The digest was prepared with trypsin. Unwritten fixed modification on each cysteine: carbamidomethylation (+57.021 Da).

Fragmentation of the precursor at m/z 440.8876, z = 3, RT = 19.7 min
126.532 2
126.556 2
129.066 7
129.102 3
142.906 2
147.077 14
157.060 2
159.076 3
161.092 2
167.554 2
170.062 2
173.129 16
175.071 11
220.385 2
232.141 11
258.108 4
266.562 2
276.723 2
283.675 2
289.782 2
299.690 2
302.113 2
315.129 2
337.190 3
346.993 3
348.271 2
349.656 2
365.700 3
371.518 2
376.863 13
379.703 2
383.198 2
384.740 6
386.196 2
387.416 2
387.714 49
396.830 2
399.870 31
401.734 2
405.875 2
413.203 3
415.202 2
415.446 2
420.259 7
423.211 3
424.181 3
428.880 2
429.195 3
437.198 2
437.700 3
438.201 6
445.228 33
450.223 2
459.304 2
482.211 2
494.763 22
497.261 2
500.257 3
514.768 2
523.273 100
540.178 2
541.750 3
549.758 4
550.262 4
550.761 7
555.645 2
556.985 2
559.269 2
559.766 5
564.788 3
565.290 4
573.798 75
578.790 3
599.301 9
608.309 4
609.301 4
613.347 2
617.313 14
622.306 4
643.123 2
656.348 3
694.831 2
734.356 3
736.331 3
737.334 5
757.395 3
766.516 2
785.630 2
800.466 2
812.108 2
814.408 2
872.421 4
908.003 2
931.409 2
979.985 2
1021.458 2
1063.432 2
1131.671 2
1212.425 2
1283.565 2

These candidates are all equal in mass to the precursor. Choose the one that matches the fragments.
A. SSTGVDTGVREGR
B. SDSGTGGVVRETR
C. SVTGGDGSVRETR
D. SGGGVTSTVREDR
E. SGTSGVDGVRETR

The answer is SSTGVDTGVREGR, option A. Tally of matched b and y ions: 9 for A, 1 for B, 1 for C, 1 for D and 2 for E.

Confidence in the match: confident, 99%
Fragment matches:
- y2, 232.141
- y6^2, 337.190
- y7^2, 387.714
- y8^2, 445.228
- y9^2, 494.763
- y10^2, 523.273
- y11^2, 573.798
- y12^2, 617.313
- b2, 175.071
- y4-NH3, 500.257
- y6-NH3, 656.348
- y7-NH3, 757.395
- y8-NH3, 872.421
- y11-H2O^2, 564.788
- y11-NH3^2, 565.290
- y12-H2O^2, 608.309
- b2-H2O, 157.060
- b3-H2O, 258.108
- b4-H2O, 315.129
- a2, 147.077
- TG internal, 159.076